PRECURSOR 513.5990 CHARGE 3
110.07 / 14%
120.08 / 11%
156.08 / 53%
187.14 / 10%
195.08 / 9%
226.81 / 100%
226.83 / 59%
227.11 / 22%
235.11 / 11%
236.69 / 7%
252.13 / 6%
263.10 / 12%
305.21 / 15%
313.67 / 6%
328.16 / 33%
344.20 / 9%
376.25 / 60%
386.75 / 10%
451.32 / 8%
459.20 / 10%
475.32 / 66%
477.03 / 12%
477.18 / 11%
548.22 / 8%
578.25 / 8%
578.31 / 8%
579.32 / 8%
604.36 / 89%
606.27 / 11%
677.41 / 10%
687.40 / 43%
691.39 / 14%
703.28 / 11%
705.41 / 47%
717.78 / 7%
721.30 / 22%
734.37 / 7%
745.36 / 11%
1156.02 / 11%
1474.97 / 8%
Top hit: (+304.21)-AVETIDFMTAH [high]
Mods: a TMTpro tag on the N-terminus
Molecular formula: C62[13C]7H108N14[15N]2O21S
Calculated mass: 1537.7771 Da
Error: -1.3 ppm
Explained intensity: 62%
Bonds covered: 10 of 10
Neutral mass: 1537.775 Da
Peptide ends: one end was not made by the enzyme
Order not shown by the fragments: none
Fragment matches: 604.36 (b3), 475.32 (b2), 376.25 (b1), 156.08 (y1), 705.41 (b4), 687.40 (b4-H2O), 328.16 (y3), 721.30 (y6), 227.11 (y2), 305.21 (intact tag), 110.07 (immonium H), 263.10 (int. DF), 120.08 (immonium F), 703.28 (y6-H2O), 235.11 (int. DF-CO), 606.27 (y5), 677.41 (a4), 459.20 (y4)

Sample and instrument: Cleavage enzyme: trypsin. Recorded on Orbitrap Fusion Lumos.